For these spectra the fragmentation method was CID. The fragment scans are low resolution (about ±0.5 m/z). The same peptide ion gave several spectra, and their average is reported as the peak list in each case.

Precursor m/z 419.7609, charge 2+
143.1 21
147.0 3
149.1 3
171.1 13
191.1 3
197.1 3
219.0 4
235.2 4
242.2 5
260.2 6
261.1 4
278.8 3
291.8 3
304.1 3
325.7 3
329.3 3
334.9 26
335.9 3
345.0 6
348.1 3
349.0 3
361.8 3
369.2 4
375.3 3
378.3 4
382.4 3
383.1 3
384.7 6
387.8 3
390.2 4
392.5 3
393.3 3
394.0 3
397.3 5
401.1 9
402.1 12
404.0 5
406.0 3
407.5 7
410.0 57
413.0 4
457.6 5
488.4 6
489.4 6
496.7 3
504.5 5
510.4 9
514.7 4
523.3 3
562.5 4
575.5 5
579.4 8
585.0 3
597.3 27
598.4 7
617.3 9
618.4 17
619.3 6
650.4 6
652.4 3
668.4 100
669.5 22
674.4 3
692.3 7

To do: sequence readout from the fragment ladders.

The precursor m/z of 419.7609 at charge 2+ translates to a neutral mass of 837.507 Da.

y series (read from the C-terminus; start 19.018, water plus a proton):
y1 147.0: +128.0 = K/Q
y2 260.2: +113.2 = L/I
y3 397.3: +137.1 = H
y4 510.4: +113.1 = L/I
y5 597.3: +86.9 = S
y6 668.4: +71.1 = A
The last y ion falls 170.1 short of MH+, which corresponds to a gap that may be A + V, or G + L/I (this step gives no order)

From the N-terminus, the b series, with one proton (1.007) as its origin:
b2 171.1: +170.1 = a gap that may be A + V, or G + L/I (this step gives no order)
b4 329.3: +158.2 = a gap that may be A + S, or G + T (this step gives no order)
b6 579.4: +250.1 = a gap that may be C + F, or C + M(+15.99), or H + L/I, or S + Y (this step gives no order)
What is left from the last b ion to MH+ less water: 241.1 = a gap that may be K/Q + L/I (this step gives no order)

Putting the steps together: [170.1 Da]ASLHL(K/Q). This is not a full sequence. I and L are not distinguished.

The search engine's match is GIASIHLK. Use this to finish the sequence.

GI accounts for the 170.1 gap (calc. 170.106).
Its calculated mass is 837.507 Da, and the precursor gives 837.507.

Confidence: confident, 99%
Matched peaks:
m/z 668.4: y6
m/z 597.3: y5
m/z 334.9: y6^2
m/z 669.5: y6 iso1
m/z 143.1: a2
m/z 171.1: b2
m/z 510.4: y4
m/z 579.4: b6
m/z 598.4: y5 iso1
m/z 260.2: y2
m/z 650.4: y6-18
m/z 397.3: y3
m/z 329.3: b4
m/z 674.4: b7-18
m/z 147.0: y1